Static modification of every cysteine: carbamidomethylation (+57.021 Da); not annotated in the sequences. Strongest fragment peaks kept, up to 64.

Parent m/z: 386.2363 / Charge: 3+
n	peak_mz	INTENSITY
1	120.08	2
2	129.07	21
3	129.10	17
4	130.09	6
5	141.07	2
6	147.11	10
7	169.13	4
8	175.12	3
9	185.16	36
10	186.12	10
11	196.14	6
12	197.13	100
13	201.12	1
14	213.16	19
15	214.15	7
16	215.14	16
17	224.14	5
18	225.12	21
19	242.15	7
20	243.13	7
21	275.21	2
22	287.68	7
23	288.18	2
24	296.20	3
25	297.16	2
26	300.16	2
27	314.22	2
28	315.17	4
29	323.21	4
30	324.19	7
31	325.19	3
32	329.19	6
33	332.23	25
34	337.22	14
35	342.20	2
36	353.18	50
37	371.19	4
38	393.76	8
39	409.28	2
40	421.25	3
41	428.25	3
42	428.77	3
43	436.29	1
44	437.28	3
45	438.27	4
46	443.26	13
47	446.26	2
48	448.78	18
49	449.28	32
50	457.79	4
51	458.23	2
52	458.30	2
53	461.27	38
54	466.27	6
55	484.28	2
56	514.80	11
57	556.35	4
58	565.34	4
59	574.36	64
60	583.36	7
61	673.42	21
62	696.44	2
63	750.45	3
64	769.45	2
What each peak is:
* 147.11 = y1 +K
* 275.21 = y2 +K
* 332.23 = y3 +G
* 461.27 = y4 +E
* 574.36 = y5 +L
* 287.68 = y5++
* 673.42 = y6 +V
* 337.22 = y6++
* 393.76 = y7++ +I
* 457.79 = y8++ +Q
* 243.13 = b2 +EI
* 371.19 = b3 +Q
* 484.28 = b4 +I
* 129.10 = y1-H2O
* 130.09 = y1-NH3
* 314.22 = y3-H2O
* 443.26 = y4-H2O
* 556.35 = y5-H2O
* 448.78 = y8-H2O++
* 449.28 = y8-NH3++
* 225.12 = b2-H2O
* 353.18 = b3-H2O
* 466.27 = b4-H2O
* 565.34 = b5-H2O
* 215.14 = a2
* 185.16 = internal IV-CO
* 186.12 = internal GK
* 213.16 = internal IV
* 214.15 = internal IQ-CO
* 242.15 = internal IQ
* 297.16 = internal EGK-H2O
* 300.16 = internal LEG
* 315.17 = internal EGK
* 324.19 = internal VLE-H2O
* 342.20 = internal VLE
* 428.25 = internal LEGK
Sequence: EIQIVLEGKK, secure
Mods: none | Formula: C52H93N13O16 | Share of listed intensity explained: 70% | Source protein: ATP-dependent zinc metalloprotease YME1L1 (YME1L1, Q96TA2) | Position in protein: 760-769

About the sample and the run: Species of origin: Homo sapiens. Protein cleavage by trypsin. Precursor fragmentation: HCD.